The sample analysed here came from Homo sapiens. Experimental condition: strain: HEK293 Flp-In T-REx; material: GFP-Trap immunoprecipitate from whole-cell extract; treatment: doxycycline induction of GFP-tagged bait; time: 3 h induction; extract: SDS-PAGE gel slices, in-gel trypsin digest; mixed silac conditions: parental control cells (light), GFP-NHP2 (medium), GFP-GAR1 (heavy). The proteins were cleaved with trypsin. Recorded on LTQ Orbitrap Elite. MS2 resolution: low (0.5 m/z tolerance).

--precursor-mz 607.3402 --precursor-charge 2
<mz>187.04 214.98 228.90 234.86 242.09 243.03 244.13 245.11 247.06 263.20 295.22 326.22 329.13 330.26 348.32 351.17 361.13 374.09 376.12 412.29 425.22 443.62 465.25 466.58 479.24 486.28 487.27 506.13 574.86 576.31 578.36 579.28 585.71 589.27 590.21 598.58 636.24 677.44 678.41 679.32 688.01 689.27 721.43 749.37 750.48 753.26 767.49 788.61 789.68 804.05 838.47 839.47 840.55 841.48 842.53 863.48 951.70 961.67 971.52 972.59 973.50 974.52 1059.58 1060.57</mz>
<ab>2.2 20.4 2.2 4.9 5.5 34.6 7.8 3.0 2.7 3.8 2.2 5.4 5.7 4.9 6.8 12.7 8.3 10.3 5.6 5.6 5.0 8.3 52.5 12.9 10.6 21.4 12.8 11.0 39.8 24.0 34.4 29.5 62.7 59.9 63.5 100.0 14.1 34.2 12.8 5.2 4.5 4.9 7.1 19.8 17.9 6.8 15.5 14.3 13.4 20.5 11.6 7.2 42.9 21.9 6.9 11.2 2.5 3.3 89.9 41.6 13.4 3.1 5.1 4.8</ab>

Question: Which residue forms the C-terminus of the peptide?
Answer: Lysine, K.

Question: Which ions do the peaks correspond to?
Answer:
351.17  y3 +PVK[Label:13C(6)15N(2)]
465.25  y4 +N
578.36  y5 +L
677.44  y6 +V
840.55  y7 +Y
971.52  y8 +M
486.28  y8++
243.03  b2 +LE
374.09  b3 +M
636.24  b5 +YV
749.37  b6 +L
863.48  b7 +N
1059.58  b9 +PV
214.98  a2
721.43  a6
598.58  prec-H2O++
678.41  y6 isotope
841.48  y7 isotope
972.59  y8 isotope

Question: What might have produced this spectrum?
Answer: LEMYVLNPVK[Label:13C(6)15N(2)]
Assignment confidence: confident, 99%

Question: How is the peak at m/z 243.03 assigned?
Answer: m/z 243.03 corresponds to b2, i.e. the first 2 residues (LE), charge 1+.

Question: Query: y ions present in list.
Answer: y3, y4, y5, y6, y7 and y8.